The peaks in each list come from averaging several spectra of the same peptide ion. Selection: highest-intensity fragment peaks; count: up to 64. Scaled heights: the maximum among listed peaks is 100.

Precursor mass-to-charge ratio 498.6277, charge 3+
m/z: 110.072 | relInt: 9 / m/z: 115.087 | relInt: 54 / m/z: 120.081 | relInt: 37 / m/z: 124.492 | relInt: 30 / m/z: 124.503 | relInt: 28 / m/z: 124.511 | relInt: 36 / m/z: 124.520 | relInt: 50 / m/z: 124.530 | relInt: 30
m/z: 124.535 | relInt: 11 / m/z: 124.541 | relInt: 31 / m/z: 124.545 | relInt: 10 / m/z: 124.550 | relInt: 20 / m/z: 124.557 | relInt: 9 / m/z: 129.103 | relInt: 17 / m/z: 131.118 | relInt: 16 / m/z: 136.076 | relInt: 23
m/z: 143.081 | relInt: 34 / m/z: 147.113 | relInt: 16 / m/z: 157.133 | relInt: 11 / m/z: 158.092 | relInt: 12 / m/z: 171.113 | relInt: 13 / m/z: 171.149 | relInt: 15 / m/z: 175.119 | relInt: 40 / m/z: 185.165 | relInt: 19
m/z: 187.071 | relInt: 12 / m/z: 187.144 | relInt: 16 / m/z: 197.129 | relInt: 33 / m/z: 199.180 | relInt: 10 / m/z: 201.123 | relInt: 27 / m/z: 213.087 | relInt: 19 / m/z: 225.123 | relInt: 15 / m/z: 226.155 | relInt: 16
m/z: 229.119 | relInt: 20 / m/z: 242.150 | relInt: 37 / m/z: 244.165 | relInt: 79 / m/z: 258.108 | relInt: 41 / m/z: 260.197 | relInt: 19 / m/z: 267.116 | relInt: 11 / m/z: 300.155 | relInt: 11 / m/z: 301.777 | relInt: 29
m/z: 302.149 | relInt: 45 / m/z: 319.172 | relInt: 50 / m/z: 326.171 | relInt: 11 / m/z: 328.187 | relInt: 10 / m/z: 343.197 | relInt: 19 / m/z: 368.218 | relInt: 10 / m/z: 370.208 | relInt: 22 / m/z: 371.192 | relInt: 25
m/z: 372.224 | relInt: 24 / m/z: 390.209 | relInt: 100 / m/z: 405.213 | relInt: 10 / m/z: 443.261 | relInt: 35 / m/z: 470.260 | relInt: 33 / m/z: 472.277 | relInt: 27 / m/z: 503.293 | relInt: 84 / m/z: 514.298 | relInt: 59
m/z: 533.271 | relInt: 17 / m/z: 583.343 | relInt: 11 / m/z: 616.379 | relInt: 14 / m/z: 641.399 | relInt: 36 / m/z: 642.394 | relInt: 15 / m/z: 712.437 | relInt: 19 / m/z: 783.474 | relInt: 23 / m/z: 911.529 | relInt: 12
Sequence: AADIVLQAAI(+14.02)AAGAPK
Estimated probability: 0.99
Other contenders: n/a
Modifications: methylation on I10; Chemical formula: C67H116N18O20; Monoisotopic mass: 1492.8613 Da; Intensity explained: 35%; Protein match: Bifunctional aldehyde-alcohol dehydrogenase AdhE (adhE, P0A9Q7); Taxon: Escherichia coli
Marked peaks:
ion	m/z
y1	147.11
y2	244.17
y4	372.22
y5	443.26
y6	514.30
y7	641.40
y8	712.44
y9	783.47
y10	911.53
b2	143.08
b3	258.11
b4	371.19
b5	470.26
b6	583.34
y1-18	129.10
y2-18	226.16
a2	115.09
a4	343.20
ADI internal	300.16
DIV internal	328.19
y7+i	642.39

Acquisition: The analysed material came from Escherichia coli. Peptides were fragmented with HCD.